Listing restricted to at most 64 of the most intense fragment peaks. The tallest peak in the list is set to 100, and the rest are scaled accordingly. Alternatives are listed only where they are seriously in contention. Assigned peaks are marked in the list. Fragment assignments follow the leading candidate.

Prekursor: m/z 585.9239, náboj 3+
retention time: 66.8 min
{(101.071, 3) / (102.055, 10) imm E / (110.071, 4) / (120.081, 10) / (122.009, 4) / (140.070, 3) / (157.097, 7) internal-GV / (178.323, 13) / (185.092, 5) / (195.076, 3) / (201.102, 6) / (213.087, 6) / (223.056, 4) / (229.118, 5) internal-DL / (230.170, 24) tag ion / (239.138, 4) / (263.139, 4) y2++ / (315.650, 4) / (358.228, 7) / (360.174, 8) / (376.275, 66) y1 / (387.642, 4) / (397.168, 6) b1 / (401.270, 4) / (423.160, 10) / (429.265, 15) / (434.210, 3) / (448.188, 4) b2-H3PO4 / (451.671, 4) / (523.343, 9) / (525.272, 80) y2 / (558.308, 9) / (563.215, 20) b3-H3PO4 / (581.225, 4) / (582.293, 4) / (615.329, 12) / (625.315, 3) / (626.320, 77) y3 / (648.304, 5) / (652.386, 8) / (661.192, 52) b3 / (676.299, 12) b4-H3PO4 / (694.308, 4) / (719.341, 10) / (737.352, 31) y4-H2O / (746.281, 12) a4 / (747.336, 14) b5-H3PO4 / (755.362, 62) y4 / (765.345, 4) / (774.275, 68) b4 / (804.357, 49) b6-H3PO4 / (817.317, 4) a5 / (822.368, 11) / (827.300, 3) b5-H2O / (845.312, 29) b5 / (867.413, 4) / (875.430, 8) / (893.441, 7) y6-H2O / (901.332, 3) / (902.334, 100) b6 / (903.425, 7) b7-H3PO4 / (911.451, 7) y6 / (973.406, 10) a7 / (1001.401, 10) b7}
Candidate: [TMT6plex]-S[Phospho]C[Methylthio]DLAGVETC[Methylthio]K[TMT6plex]
P(correct): 0.99
Formula: C62[13C]8H121N14[15N]2O25PS4; Calculated monoisotopic mass: 1754.7518 Da; Error: -1.1 ppm; Cleavages seen: 9 of 10; Protein match: Leucine carboxyl methyltransferase 1 (Lcmt1, A2RTH5); Position in protein: 247-257; Order taken from the database: C2-D3

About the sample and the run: Source organism: Mus musculus. The sample: strain: C57BL/6J; material: quadriceps muscle; extract: TiO2 phosphopeptide enrichment (acetyl-lysine flow-through); sex: female; mixed groups: young, aged, aged + Corylin, pooled reference. Peptides were generated by digestion with trypsin. For these measurements the instrument was Orbitrap Fusion Lumos.